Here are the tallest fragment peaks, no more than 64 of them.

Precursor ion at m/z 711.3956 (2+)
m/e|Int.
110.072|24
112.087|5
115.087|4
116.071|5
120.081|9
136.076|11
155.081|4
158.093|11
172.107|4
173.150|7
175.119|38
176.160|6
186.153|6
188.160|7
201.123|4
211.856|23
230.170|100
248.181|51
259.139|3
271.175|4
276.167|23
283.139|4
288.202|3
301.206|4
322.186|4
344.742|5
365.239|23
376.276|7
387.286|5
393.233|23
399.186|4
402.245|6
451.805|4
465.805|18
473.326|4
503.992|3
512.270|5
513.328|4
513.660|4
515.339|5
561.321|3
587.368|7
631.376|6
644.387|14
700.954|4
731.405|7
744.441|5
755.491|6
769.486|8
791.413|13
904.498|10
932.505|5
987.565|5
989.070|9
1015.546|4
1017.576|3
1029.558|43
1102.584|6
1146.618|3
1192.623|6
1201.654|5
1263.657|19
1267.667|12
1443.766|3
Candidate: [TMT6plex]-YPATELLETR - 0.99
Mods: a TMT 6/10/11-plex tag on the N-terminus
Elemental formula: C61[13C]4H105N14[15N]O20
Cleavages seen: 8 of 9
Protein: Nitroreductase (Synpcc7942_1659, Q31MN0)
Species: Synechococcus elongatus
Observed mass: 1420.777 Da
Residues whose order the peaks leave open: T4-E5
Fragment matches:
mz,ion
175.12,y1+
276.17,y2+
631.38,y5+
932.51,y8+
1029.56,y9+
393.23,b1+
561.32,b3+
791.41,b5+
904.50,b6+
1017.58,b7+
1146.62,b8+
158.09,y1-NH3+
259.14,y2-NH3+
365.24,a1+
399.19,internal-PATE
512.27,internal-PATEL
112.09,immonium R-NH3
136.08,immonium Y
230.17,intact tag

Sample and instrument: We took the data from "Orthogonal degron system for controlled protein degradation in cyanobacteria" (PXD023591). Sample origin: Synechococcus elongatus PCC 7942 = FACHB-805. Peptides were produced with trypsin as the protease.